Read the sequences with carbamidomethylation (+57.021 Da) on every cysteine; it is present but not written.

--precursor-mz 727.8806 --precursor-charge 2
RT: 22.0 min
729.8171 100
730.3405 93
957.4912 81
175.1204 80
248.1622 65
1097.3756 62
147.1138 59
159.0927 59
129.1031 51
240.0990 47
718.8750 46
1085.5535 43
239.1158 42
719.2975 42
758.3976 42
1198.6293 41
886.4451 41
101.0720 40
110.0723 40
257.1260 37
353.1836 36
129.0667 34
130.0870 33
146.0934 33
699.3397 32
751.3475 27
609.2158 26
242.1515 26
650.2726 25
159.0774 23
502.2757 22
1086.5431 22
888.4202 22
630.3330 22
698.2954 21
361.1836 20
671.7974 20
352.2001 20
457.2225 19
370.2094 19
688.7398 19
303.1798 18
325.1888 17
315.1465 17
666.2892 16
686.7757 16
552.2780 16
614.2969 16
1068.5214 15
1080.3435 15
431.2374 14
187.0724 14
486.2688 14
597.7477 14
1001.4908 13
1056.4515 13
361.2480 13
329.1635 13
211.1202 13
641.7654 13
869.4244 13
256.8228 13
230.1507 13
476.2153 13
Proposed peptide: QQLQAQQQAQQR
Confidence: high, 99%
Chemical formula: C58H99N23O21
Theoretical neutral mass: 1453.7386 Da
Precursor mass error: +5.5 ppm
Cleavages seen: 10 of 11
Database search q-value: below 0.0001
Precursor neutral mass: 1453.747 Da
Assigned peaks: 175.12 y1+, 303.18 y2+, 431.24 y3+, 502.28 y4+, 630.33 y5+, 758.40 y6+, 886.45 y7+, 957.49 y8+, 1085.55 y9+, 1198.63 y10+, 257.13 b2+, 370.21 b3+, 869.42 y7-NH3+, 1068.52 y9-NH3+, 239.12 b2-H2O+, 240.10 b2-NH3+, 352.20 b3-H2O+, 353.18 b3-NH3+, 552.28 b5-NH3+, 101.07 a1+, 718.88 parent-H2O++

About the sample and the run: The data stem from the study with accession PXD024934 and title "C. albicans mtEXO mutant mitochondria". Species sampled: Candida albicans. Sample details: material: isolated mitochondria; extract: FASP trypsin digest. Digestion was done with trypsin. MS instrument: LTQ Orbitrap Elite | fragmentation: HCD.